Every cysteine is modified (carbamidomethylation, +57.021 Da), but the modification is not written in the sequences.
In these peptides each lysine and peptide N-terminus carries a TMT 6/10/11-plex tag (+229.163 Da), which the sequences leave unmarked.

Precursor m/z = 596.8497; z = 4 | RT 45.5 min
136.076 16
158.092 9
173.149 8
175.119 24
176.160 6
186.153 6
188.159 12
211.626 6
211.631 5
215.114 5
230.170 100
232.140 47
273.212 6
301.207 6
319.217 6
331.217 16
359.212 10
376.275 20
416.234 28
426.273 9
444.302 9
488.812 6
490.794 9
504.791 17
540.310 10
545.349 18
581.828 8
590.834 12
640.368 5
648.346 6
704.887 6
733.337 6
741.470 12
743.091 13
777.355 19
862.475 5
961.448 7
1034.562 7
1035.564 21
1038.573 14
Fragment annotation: 136.076 immonium Y, 230.170 whole tag, 331.217 a1, 359.212 b1, 376.275 y1, 488.812 y4++, 504.791 b4++, 540.310 b5++, 581.828 b6-H2O++, 590.834 b6++, 640.368 b7++, 704.887 b8++
Candidates: {"EKYEATVEENKK": "99%"}
Precursor error: -3.1 ppm; Cleavages seen: 7 of 11; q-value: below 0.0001; Protein: c-Myc-binding protein (Mycbp, Q9EQS3); Protein positions: 74-85; Residues whose order the peaks leave open: K2-E4, E9-K11

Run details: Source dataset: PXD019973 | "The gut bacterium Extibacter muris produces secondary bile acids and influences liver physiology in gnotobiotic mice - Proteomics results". Species: Mus musculus. Sample conditions: material: liver. The digesting enzyme was trypsin. Mass spectrometer used: Q Exactive HF.